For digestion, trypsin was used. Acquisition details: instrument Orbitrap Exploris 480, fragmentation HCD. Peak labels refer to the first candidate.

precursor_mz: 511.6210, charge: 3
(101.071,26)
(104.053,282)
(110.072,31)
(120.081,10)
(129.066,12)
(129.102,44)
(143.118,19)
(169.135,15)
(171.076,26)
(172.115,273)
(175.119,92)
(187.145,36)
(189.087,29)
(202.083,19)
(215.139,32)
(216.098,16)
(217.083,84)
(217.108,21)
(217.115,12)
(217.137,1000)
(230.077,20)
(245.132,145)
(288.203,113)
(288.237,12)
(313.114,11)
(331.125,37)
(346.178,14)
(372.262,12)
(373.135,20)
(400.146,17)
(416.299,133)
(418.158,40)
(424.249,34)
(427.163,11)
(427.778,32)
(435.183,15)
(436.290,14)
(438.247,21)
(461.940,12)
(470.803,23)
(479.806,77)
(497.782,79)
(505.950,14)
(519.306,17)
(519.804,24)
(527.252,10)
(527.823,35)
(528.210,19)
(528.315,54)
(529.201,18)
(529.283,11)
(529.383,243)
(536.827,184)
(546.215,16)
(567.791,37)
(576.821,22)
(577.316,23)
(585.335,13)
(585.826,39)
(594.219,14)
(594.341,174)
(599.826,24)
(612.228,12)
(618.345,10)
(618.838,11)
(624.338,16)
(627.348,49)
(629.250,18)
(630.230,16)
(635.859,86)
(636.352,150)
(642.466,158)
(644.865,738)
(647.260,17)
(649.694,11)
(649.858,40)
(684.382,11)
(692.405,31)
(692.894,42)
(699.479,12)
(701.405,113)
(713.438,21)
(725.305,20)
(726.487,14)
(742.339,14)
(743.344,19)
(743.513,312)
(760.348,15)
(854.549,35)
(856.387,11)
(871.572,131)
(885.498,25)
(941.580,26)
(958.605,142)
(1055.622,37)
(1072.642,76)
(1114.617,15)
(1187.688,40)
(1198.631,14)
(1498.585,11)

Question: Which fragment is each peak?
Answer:
mz,ion
175.119,y(1)
288.203,y(2)
416.299,y(3)
529.383,y(4)
642.466,y(5)
743.513,y(6)
372.262,y(6)^2
871.572,y(7)
436.290,y(7)^2
958.605,y(8)
479.806,y(8)^2
1072.642,y(9)
536.827,y(9)^2
594.341,y(10)^2
644.865,y(11)^2
701.405,y(12)^2
245.132,b(2)
346.178,b(3)
726.487,y(6)-NH3
854.549,y(7)-NH3
427.778,y(7)-NH3^2
941.580,y(8)-NH3
470.803,y(8)-H2O^2
1055.622,y(9)-NH3
527.823,y(9)-H2O^2
528.315,y(9)-NH3^2
585.335,y(10)-H2O^2
585.826,y(10)-NH3^2
635.859,y(11)-H2O^2
636.352,y(11)-NH3^2
692.405,y(12)-H2O^2
692.894,y(12)-NH3^2
217.137,a(2)
505.950,precursor-NH3^3
187.145,int. IT-CO
189.087,int. TD-CO
202.083,int. NS
215.139,int. IT
216.098,int. SQ
217.083,int. TD
230.077,int. DN
313.114,int. TDN-H2O
331.125,int. TDN
418.158,int. TDNS
101.071,imm(Q)
104.053,imm(M)

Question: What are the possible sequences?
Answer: MITDNSQTILKLR (prob. 0.99)

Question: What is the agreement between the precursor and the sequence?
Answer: +1.3 ppm, based on a calculated m/z of 511.6203.